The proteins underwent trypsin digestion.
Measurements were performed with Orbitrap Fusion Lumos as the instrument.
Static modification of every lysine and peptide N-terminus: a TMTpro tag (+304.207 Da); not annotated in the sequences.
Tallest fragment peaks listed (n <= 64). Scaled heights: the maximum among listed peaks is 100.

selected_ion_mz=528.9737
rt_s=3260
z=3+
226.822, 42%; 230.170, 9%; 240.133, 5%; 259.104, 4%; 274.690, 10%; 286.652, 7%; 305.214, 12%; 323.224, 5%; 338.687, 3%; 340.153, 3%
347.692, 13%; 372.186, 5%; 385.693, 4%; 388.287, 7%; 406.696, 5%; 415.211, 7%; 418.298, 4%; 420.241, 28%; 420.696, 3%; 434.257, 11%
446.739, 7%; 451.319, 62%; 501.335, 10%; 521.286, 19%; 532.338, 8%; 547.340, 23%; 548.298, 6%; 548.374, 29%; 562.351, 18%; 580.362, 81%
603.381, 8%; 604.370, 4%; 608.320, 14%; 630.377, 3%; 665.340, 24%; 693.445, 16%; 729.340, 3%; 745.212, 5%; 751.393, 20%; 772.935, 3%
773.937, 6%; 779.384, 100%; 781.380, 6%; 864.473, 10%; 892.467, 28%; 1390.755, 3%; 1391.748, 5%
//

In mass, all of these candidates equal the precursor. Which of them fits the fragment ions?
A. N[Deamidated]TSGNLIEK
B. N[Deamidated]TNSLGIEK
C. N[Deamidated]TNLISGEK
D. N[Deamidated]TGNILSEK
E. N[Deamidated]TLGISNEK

Choice A, N[Deamidated]TSGNLIEK. A count of matched b and y ions gives 9 for A, 6 for B, 4 for C, 4 for D and 4 for E.

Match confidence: very strong, 99%
Fragment assignments:
m/z 451.319: y1 +K
m/z 580.362: y2 +E
m/z 693.445: y3 +I
m/z 420.241: b1 +N[Deamidated]
m/z 521.286: b2 +T
m/z 608.320: b3 +S
m/z 665.340: b4 +G
m/z 779.384: b5 +N
m/z 892.467: b6 +L
m/z 562.351: y2-H2O
m/z 751.393: a5
m/z 864.473: a6
m/z 259.104: int. SGN
m/z 372.186: int. SGNL
m/z 305.214: whole tag